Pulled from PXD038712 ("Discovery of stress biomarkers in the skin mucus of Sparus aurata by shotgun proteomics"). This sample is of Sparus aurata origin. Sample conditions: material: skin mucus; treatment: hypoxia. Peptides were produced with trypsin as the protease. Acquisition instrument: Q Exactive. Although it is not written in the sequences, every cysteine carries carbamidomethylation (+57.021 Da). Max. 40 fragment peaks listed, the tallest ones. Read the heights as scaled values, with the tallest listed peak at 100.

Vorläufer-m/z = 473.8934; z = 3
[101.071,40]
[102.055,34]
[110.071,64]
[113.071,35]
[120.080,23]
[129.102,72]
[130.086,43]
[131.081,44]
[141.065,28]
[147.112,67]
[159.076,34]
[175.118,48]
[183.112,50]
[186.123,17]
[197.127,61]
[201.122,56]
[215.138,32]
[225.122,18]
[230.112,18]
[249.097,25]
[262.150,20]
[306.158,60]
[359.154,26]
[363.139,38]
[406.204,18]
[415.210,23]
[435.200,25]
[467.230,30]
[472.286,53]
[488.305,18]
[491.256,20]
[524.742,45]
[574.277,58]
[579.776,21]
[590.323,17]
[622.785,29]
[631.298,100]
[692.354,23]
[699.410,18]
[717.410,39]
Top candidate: GTNVDRDNLEMR
Probability: 99%
Calculated monoisotopic mass: 1418.6572 Da
Intensity explained: 36%
Cleavages seen: 7 of 11
Source protein: Caspase-6 (CASP6, A0A671WS44)
Protein positions: 72-83
Organism: Sparus aurata
Observed mass: 1418.658 Da
Fragment assignments:
102.055  immonium E
131.081  a2
141.065  b2-18
159.076  b2
175.118  y1
306.158  y2
435.200  y3
467.230  y7^2+
524.742  y8^2+
574.277  y9^2+
622.785  y10-17^2+
631.298  y10^2+